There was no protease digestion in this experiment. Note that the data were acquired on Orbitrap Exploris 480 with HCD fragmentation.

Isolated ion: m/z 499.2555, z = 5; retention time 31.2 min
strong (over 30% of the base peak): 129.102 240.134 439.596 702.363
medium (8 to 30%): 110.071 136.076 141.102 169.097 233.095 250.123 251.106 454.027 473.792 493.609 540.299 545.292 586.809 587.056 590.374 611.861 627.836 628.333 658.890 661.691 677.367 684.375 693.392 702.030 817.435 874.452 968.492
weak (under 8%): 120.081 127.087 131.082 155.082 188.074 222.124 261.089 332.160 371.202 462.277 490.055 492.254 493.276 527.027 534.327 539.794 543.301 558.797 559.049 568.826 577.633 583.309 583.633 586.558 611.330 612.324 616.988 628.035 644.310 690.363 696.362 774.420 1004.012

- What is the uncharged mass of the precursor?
  Subtract 1.00728 from the m/z and multiply the result by 5: 2491.241 Da.

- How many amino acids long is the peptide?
  Residue count: 22.

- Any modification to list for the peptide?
  Negative.

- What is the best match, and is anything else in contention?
  MEKPASTNSDDVRDEKVKVLKC, probability 99%

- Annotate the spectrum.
  250.12 = y2; 462.28 = y4; 590.37 = y5; 473.79 = y8²⁺; 658.89 = y11²⁺; 439.60 = y11³⁺; 817.44 = y14²⁺; 545.29 = y14³⁺; 874.45 = y15²⁺; 583.31 = y15³⁺; 616.99 = y16³⁺; 968.49 = y17²⁺; 1004.01 = y18²⁺; 702.03 = y19³⁺; 261.09 = b2; 644.31 = b6; 233.10 = a2; 371.20 = DVR internal; 702.36 = y19³⁺ M+1

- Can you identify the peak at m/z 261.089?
  Peak at m/z 261.089, assigned b2: the first 2 residues (ME), charge 1+.